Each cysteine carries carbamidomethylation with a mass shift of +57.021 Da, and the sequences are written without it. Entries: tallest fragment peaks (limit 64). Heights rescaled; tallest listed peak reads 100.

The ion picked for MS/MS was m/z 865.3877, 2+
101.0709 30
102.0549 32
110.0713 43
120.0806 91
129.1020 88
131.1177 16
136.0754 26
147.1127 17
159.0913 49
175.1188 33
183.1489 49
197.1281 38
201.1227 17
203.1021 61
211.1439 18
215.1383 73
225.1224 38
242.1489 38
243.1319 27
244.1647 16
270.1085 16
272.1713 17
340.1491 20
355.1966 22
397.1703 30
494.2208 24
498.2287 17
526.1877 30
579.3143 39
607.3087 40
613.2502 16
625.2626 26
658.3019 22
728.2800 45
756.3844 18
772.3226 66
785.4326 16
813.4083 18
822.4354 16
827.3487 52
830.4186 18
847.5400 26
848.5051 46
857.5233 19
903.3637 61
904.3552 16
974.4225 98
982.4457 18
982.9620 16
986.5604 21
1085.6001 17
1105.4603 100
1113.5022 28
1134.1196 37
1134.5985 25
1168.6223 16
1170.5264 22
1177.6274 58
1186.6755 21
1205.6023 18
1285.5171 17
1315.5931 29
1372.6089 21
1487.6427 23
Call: ELDGPIMFVDDSHAPS
Est. probability: 99%
Formula: C75H112N18O27S | Theoretical neutral mass: 1728.7665 Da | Error: -3.3 ppm | Explained intensity: 46% | Cleavages seen: 10 of 15 | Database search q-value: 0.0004 | Measured neutral mass: 1728.761 Da | Specificity: one end was not made by the enzyme | Order not shown by the fragments: E1-L2, P5-I6, S12-A14, P15-S16
Interpreted peaks:
- y10, 1105.4603
- y9, 974.4225
- imm(F), 120.0806
- a2, 215.1383
- y2, 203.1021
- y8, 827.3487
- PI-CO internal, 183.1489
- y7, 728.2800
- imm(H), 110.0713
- b6-H2O, 607.3087
- b2-H2O, 225.1224
- a1, 102.0549
- b4-H2O, 397.1703
- y12, 1315.5931
- b2, 243.1319
- b5-H2O, 494.2208
- y14, 1487.6427
- y12^2, 658.3019
- y13, 1372.6089
- b3-H2O, 340.1491
- PI internal, 211.1439
- y5, 498.2287
- y6, 613.2502
- DGP internal, 270.1085

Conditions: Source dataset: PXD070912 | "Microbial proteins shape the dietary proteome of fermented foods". Sample details: material: tempeh; extract: SDS lysate, S-Trap tryptic peptides. Digestion protease: trypsin. Instrument: Orbitrap Exploris 480 (fragmentation by HCD).